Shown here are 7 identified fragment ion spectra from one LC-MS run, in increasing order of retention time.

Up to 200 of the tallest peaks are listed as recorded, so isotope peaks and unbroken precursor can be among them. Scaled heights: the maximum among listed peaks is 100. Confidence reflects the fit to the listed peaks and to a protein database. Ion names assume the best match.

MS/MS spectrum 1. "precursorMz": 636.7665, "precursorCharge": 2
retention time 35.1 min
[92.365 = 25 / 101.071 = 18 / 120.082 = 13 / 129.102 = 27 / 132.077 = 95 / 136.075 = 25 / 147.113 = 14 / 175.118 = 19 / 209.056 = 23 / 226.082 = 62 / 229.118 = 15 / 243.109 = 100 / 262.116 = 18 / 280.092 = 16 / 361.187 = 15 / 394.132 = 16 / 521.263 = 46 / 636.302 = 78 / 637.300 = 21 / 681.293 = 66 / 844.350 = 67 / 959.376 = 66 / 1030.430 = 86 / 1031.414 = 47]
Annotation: y(1) (175.118); y(5) (521.263); y(6) (681.293); y(7) (844.350); y(8) (959.376); y(9) (1030.430); b(2) (243.109); b(2)-NH3 (226.082); imm. Q (101.071); imm. Y (136.075)
Top hit: NQADYC[Carbamidomethyl]TSGTR
Reliability: firm, 99%
Runners-up: nothing close
Chemical formula: C49H77N17O21S; Monoisotopic mass: 1271.5201 Da; Precursor error: -1.3 ppm; Backbone bonds with an ion: 6 of 10

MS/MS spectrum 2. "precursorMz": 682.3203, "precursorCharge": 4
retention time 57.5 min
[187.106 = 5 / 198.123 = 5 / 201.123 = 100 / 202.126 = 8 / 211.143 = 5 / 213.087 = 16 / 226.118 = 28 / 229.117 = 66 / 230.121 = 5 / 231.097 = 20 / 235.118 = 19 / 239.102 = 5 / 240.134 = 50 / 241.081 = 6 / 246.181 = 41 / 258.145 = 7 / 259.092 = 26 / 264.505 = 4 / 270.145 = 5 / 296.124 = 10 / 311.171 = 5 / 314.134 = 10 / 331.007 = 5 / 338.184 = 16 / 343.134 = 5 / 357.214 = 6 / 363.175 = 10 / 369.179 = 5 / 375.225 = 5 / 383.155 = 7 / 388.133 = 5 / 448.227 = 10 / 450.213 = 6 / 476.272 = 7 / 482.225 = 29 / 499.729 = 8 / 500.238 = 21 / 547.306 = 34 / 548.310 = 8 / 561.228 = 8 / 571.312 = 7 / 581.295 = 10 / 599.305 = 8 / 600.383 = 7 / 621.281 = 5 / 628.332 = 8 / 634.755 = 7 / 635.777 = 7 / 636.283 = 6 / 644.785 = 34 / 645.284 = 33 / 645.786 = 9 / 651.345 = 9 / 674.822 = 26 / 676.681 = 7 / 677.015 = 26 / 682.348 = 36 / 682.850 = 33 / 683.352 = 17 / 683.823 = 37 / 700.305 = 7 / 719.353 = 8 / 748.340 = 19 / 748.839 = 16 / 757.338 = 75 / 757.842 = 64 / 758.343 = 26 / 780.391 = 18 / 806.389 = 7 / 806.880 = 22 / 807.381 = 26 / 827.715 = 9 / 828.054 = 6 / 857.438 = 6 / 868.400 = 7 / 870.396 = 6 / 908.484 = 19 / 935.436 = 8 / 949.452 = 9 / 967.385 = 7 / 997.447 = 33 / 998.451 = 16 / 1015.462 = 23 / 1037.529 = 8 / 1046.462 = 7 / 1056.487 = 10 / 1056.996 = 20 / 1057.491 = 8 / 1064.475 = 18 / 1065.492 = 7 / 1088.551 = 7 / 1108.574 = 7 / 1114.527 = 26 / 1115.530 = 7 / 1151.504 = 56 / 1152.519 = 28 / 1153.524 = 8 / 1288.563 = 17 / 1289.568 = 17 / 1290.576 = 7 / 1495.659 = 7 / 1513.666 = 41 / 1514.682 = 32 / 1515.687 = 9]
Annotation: y(2) (246.181); y(3) (375.225); y(4) (476.272); y(5) (547.306); y(7) (719.353); y(8) (806.389); y(9) (935.436); y(10) (1064.475); y(11) (1151.504); y(12) (1288.563); y(12)^2 (644.785); y(14) (1513.666); y(14)^2 (757.338); y(15)^2 (806.880); y(20)^2 (1056.487); b(2) (229.117); b(9) (1015.462); b(10) (1114.527); b(23)^3 (827.715); y(3)-H2O (357.214); y(10)-H2O (1046.462); y(12)-H2O^2 (635.777); y(13)-NH3^2 (700.305); y(14)-H2O (1495.659); y(14)-H2O^2 (748.340); b(9)-H2O (997.447); b(9)-NH3^2 (499.729); a(2) (201.123); internal SV (187.106); internal PQ-CO (198.123); internal PD (213.087); internal PQ (226.118); internal TE (231.097); internal EK-H2O (240.134); internal EE-H2O (241.081); internal EK (258.145); internal EE (259.092); internal PDT-H2O (296.124); internal PDT (314.134); internal PQH (363.175); internal EEE (388.133); internal PDTSV (500.238); internal PDTSVV (599.305); a(2) iso1 (202.126); b(2) iso1 (230.121); y(5) iso1 (548.310); y(12)-H2O^2 iso1 (636.283); y(12)^2 iso1 (645.284); y(12)^2 iso2 (645.786); y(14)-H2O^2 iso1 (748.839); y(14)^2 iso1 (757.842); y(14)^2 iso2 (758.343); y(15)^2 iso1 (807.381); b(23)^3 iso1 (828.054); b(9)-H2O iso1 (998.451); y(20)^2 iso1 (1056.996); y(20)^2 iso2 (1057.491); b(10) iso1 (1115.530); y(12) iso1 (1289.568); y(12) iso2 (1290.576); y(14) iso1 (1514.682); y(14) iso2 (1515.687)
Top hit: VEEEKPDTSVVPQHSEESGDATEVK
Reliability: firm, 99%
Runners-up: nothing close
Chemical formula: C113H180N30O48; Monoisotopic mass: 2725.2566 Da; Precursor error: -1.7 ppm; Backbone bonds with an ion: 15 of 24

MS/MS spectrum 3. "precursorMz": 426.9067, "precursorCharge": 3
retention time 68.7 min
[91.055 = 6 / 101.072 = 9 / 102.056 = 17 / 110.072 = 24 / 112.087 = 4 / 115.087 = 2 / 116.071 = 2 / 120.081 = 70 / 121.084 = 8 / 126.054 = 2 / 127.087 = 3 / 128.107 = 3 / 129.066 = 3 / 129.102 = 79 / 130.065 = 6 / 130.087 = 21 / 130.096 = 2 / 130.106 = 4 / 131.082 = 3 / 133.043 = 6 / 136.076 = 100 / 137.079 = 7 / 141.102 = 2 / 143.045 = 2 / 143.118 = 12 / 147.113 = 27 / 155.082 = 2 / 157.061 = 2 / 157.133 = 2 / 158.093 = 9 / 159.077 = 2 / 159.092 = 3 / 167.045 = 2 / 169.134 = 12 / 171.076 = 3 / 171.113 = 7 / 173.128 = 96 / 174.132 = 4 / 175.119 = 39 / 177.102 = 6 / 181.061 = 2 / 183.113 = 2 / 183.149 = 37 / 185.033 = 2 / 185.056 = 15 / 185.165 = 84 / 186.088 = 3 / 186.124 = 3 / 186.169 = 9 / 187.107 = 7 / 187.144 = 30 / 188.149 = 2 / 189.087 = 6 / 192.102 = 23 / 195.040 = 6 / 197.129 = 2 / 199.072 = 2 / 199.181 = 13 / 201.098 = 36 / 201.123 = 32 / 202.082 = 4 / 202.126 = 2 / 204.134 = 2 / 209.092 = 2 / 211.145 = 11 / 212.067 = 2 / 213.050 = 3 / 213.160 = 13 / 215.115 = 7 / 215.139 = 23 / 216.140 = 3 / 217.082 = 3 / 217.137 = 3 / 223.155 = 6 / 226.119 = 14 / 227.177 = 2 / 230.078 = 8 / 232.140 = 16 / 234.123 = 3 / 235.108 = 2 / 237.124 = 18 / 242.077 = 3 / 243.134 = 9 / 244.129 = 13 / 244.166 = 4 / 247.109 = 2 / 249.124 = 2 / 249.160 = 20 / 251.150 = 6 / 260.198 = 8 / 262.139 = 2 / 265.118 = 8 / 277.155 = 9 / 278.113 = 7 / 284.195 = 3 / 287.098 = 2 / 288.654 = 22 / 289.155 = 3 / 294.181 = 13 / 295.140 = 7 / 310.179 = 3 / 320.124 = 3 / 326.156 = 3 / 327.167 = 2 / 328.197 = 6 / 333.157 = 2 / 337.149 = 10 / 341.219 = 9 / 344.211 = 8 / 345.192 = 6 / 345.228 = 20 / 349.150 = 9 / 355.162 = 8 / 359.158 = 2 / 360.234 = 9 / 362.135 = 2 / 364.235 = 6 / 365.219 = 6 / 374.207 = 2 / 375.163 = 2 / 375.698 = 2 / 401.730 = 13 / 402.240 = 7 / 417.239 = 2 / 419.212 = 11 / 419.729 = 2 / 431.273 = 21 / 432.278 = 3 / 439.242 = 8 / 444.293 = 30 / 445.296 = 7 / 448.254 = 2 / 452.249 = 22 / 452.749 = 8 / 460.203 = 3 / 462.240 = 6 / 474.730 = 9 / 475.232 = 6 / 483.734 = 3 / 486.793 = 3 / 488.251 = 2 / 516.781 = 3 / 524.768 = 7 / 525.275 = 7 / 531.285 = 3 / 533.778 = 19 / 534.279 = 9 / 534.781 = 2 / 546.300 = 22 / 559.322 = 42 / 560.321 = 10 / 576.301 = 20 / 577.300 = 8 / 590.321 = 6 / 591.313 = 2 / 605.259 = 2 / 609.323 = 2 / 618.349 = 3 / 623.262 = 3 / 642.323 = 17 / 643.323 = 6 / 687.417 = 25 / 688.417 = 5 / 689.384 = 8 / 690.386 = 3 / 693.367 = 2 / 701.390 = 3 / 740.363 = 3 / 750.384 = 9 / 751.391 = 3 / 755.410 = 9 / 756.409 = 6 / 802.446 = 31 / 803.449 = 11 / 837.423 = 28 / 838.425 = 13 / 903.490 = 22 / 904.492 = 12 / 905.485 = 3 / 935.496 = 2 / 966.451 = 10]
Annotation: y(1) (175.119); y(2) (232.140); y(3) (345.228); y(4) (444.293); y(5) (559.322); y(6) (687.417); y(6)^2 (344.211); y(7) (802.446); y(7)^2 (401.730); y(8) (903.490); y(8)^2 (452.249); y(9)^2 (533.778); y(10)^2 (590.321); b(2) (213.160); y(1)-NH3 (158.093); y(2)-NH3 (215.115); y(3)-NH3 (328.197); y(9)-H2O^2 (524.768); a(2) (185.165); internal DKD (359.158); internal TDKD (460.203); imm. R-NH3 (112.087); imm. Y (136.076); imm. Y iso1 (137.079); a(2) iso1 (186.169); y(4) iso1 (445.296); y(8)^2 iso1 (452.749); y(9)^2 iso1 (534.279); y(9)^2 iso2 (534.781); y(5) iso1 (560.321); y(6) iso1 (688.417); y(7) iso1 (803.449); y(8) iso1 (904.492)
Top hit: VLYTDKDVLGR
Reliability: firm, 99%
Runners-up: nothing close
Chemical formula: C57H95N15O18; Monoisotopic mass: 1277.6980 Da; Precursor error: +0.2 ppm; Backbone bonds with an ion: 10 of 10
Likely co-fragmented peptide: SLIESGFDAGKR (3+), giving b(2) (201.123); y(3) (360.234); y(4) (431.273); y(5) (546.300); y(6) (693.367); y(8) (837.423)

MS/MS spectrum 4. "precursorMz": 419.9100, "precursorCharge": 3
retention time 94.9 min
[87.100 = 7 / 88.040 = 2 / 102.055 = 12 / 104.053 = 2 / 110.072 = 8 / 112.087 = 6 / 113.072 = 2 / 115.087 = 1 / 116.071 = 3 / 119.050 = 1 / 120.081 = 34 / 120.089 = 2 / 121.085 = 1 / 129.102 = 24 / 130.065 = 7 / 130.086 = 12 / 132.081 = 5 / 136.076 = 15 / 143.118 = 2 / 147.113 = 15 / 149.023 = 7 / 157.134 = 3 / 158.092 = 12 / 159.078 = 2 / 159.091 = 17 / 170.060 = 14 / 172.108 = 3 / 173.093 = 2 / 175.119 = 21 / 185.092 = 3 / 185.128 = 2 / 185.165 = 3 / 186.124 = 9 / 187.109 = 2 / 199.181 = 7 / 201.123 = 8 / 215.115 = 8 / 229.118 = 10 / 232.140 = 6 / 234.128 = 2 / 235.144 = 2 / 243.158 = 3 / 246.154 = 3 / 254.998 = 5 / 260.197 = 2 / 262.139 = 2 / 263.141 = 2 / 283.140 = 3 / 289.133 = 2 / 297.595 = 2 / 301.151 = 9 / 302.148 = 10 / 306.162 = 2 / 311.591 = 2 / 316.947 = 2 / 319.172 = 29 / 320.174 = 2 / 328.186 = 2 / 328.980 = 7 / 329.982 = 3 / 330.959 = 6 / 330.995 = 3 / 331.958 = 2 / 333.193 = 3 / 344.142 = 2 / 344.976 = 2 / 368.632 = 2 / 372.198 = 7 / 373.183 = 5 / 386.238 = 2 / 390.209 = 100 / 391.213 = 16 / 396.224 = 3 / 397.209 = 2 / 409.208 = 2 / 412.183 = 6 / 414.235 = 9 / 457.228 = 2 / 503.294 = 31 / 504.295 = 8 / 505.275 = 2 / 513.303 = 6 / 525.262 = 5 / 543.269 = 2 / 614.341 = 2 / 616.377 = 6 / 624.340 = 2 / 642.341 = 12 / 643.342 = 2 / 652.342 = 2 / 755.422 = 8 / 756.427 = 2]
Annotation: y(1) (175.119); y(2) (232.140); y(3) (319.172); y(4) (390.209); y(5) (503.294); y(6) (616.377); b(2) (186.124); b(3) (301.151); b(4) (414.235); b(5) (513.303); b(6) (642.341); b(7) (755.422); y(1)-NH3 (158.092); y(2)-NH3 (215.115); y(3)-NH3 (302.148); y(4)-H2O (372.198); y(4)-NH3 (373.183); b(3)-H2O (283.140); b(4)-H2O (396.224); b(4)-NH3 (397.209); b(6)-H2O (624.340); a(4) (386.238); internal IA-CO (157.134); internal IA (185.128); internal DI-CO (201.123); internal DI (229.118); internal DIV (328.186); internal DIVE (457.228); imm. D (88.040); imm. E (102.055); imm. R-NH3 (112.087); y(3) iso1 (320.174); y(4) iso1 (391.213); y(5) iso1 (504.295); b(6) iso1 (643.342); b(7) iso1 (756.427)
Top hit: GKDIVELIASGR
Reliability: firm, 99%
Runners-up: nothing close
Chemical formula: C54H96N16O18; Monoisotopic mass: 1256.7089 Da; Precursor error: -0.5 ppm; Backbone bonds with an ion: 10 of 11

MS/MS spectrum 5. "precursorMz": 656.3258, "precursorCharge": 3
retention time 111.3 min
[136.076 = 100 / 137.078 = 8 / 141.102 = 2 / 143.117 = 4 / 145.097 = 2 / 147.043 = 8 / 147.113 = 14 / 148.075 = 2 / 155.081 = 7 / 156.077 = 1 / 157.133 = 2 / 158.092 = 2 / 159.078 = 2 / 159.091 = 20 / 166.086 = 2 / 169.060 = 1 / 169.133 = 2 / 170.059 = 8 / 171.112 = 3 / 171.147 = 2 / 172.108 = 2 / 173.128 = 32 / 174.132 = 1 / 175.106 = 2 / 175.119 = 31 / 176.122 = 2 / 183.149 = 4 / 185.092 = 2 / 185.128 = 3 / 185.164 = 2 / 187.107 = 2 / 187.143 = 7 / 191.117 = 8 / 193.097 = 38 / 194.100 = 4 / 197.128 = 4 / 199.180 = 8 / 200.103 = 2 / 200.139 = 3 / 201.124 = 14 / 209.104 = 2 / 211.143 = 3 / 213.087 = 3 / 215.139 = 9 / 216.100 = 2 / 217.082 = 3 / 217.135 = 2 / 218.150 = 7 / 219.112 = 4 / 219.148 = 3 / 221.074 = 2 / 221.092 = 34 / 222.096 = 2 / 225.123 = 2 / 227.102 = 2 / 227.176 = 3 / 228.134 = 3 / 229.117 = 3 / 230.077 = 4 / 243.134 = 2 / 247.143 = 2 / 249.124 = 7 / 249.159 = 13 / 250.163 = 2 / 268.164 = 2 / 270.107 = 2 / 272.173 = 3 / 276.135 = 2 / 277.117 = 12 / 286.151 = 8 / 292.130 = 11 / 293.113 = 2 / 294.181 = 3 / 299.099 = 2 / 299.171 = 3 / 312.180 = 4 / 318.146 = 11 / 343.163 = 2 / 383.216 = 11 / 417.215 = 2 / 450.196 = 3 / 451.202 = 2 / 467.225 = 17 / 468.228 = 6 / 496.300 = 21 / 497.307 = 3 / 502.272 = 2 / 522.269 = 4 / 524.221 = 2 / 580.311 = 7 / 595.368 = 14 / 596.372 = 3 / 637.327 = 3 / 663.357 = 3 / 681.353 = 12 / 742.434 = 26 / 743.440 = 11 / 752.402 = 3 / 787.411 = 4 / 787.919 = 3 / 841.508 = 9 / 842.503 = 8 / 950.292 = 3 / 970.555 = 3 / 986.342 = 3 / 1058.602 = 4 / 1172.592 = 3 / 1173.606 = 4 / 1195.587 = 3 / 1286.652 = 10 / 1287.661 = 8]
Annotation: y(1) (175.119); y(2) (312.180); y(3) (383.216); y(4) (496.300); y(5) (595.368); y(6) (742.434); y(7) (841.508); y(8) (970.555); y(11) (1286.652); b(2) (221.092); b(3) (292.130); y(1)-NH3 (158.092); a(2) (193.097); internal LA-CO (157.133); internal LA (185.128); internal AF-CO (191.117); internal IN-CO (200.139); internal EV-CO (201.124); internal AH (209.104); internal EI-CO (215.139); internal SE (217.082); internal AF (219.112); internal VF-CO (219.148); internal EI-H2O (225.123); internal IN (228.134); internal EV (229.117); internal ND (230.077); internal EI (243.134); internal VF (247.143); internal FE-CO (249.124); internal GAF (276.135); internal FE (277.117); internal IND (343.163); imm. Y (136.076); imm. Y iso1 (137.078); y(1) iso1 (176.122); a(2) iso1 (194.100); b(2) iso1 (222.096); y(4) iso1 (497.307); y(5) iso1 (596.372); y(6) iso1 (743.440); y(11) iso1 (1287.661)
Top hit: YGAFEINDSEVFVLAHR
Reliability: firm, 99%
Runners-up: nothing close
Chemical formula: C90H131N23O27; Monoisotopic mass: 1965.9585 Da; Precursor error: -1.5 ppm; Backbone bonds with an ion: 11 of 16

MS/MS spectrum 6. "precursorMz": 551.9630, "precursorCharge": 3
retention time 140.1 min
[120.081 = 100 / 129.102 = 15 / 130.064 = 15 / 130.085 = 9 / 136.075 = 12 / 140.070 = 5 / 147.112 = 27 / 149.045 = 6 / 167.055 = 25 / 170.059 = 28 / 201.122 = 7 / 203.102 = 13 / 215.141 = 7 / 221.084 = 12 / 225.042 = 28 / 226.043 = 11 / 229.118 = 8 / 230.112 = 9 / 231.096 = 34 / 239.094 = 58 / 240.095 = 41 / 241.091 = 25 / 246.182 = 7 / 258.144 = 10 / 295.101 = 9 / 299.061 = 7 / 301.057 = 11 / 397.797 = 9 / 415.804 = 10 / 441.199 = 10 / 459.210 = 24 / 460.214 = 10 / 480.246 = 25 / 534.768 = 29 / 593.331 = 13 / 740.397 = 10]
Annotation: y(1) (147.112); y(4) (480.246); y(5) (593.331); y(6) (740.397); b(2) (231.096); b(4) (459.210); y(1)-H2O (129.102); y(1)-NH3 (130.085); y(2)-H2O (258.144); b(4)-H2O (441.199); a(2) (203.102); internal ID-CO (201.122); internal IT (215.141); internal ID (229.118); internal TQ (230.112); imm. F (120.081); b(4) iso1 (460.214)
Top hit: TEIDIITQFLGFEK
Reliability: good, 90%
Runners-up: nothing close
Chemical formula: C77H120N16O24; Monoisotopic mass: 1652.8661 Da; Precursor error: +0.6 ppm; Backbone bonds with an ion: 6 of 13

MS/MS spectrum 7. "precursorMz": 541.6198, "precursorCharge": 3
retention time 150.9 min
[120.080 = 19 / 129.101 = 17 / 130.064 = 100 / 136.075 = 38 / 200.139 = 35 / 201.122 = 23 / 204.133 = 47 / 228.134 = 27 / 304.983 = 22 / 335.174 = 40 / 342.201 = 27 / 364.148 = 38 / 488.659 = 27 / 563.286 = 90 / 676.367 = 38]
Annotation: y(2) (204.133); y(3) (335.174); y(5) (563.286); y(6) (676.367); b(2) (228.134); y(1)-H2O (129.101); a(2) (200.139); internal SL (201.122); internal LLD (342.201); internal YEA (364.148); imm. Y (136.075)
Top hit: NLYEAVGSLLDIMGK
Reliability: good, 90%
Runners-up: nothing close
Chemical formula: C72H119N17O23S; Monoisotopic mass: 1621.8385 Da; Precursor error: -0.6 ppm; Backbone bonds with an ion: 5 of 14

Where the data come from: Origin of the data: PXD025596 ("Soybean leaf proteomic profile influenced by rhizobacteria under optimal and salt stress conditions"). The analysed material came from Glycine max. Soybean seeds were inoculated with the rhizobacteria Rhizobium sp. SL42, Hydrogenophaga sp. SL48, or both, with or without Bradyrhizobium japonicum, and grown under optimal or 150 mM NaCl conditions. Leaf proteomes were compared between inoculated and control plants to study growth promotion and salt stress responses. Sample details: material: leaf; setting: growth chamber, vermiculite; time: 28 days after planting. Digestion protease: trypsin. Recorded on Q Exactive HF.